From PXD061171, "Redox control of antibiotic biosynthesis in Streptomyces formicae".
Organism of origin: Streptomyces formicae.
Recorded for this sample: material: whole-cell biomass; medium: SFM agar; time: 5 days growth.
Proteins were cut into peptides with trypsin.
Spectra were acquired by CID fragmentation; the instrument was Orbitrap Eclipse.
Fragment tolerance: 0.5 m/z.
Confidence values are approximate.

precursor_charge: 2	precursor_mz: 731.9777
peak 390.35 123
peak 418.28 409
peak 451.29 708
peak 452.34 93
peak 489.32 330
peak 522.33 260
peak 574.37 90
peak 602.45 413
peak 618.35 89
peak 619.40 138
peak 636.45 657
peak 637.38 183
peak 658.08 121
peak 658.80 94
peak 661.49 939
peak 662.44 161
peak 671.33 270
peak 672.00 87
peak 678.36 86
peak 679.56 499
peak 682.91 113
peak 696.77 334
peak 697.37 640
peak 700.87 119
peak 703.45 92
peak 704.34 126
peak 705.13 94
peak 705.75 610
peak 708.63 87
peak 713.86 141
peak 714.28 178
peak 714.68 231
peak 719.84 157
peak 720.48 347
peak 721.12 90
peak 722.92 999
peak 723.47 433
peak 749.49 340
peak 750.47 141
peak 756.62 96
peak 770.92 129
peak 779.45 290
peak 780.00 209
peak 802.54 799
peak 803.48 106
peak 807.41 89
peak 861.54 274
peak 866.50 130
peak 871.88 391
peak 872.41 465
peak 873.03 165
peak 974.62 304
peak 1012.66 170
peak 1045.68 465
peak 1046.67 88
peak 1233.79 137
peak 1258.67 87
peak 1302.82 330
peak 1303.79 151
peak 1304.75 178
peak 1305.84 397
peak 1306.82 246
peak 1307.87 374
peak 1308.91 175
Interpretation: (+304.21)-LALEAPLK(+304.21)
How sure: near certain
Calculated mass: 1461.9416 Da
Error: -0.5 ppm
Bonds covered: 5 of 7
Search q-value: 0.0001
Order not shown by the fragments: E4-A5, P6-L7
Peak annotations:
peak 390.35 123 (a1)
peak 418.28 409 (b1)
peak 451.29 708 (y1)
peak 452.34 93 (y1 iso1)
peak 489.32 330 (b2)
peak 522.33 260 (n/a)
peak 574.37 90 (a3)
peak 602.45 413 (b3)
peak 618.35 89 (n/a)
peak 619.40 138 (n/a)
peak 636.45 657 (n/a)
peak 637.38 183 (n/a)
peak 658.08 121 (n/a)
peak 658.80 94 (n/a)
peak 661.49 939 (y3)
peak 662.44 161 (y3 iso1)
peak 671.33 270 (n/a)
peak 672.00 87 (n/a)
peak 678.36 86 (n/a)
peak 679.56 499 (n/a)
peak 682.91 113 (n/a)
peak 696.77 334 (n/a)
peak 697.37 640 (n/a)
peak 700.87 119 (n/a)
peak 703.45 92 (a4)
peak 704.34 126 (n/a)
peak 705.13 94 (n/a)
peak 705.75 610 (n/a)
peak 708.63 87 (n/a)
peak 713.86 141 (n/a)
peak 714.28 178 (n/a)
peak 714.68 231 (n/a)
peak 719.84 157 (n/a)
peak 720.48 347 (n/a)
peak 721.12 90 (n/a)
peak 722.92 999 (precursor-H2O++)
peak 723.47 433 (n/a)
peak 749.49 340 (n/a)
peak 750.47 141 (n/a)
peak 756.62 96 (n/a)
peak 770.92 129 (n/a)
peak 779.45 290 (n/a)
peak 780.00 209 (n/a)
peak 802.54 799 (b5)
peak 803.48 106 (b5 iso1)
peak 807.41 89 (n/a)
peak 861.54 274 (y5)
peak 866.50 130 (n/a)
peak 871.88 391 (n/a)
peak 872.41 465 (n/a)
peak 873.03 165 (n/a)
peak 974.62 304 (y6)
peak 1012.66 170 (b7)
peak 1045.68 465 (y7)
peak 1046.67 88 (y7 iso1)
peak 1233.79 137 (n/a)
peak 1258.67 87 (n/a)
peak 1302.82 330 (n/a)
peak 1303.79 151 (n/a)
peak 1304.75 178 (n/a)
peak 1305.84 397 (n/a)
peak 1306.82 246 (n/a)
peak 1307.87 374 (n/a)
peak 1308.91 175 (n/a)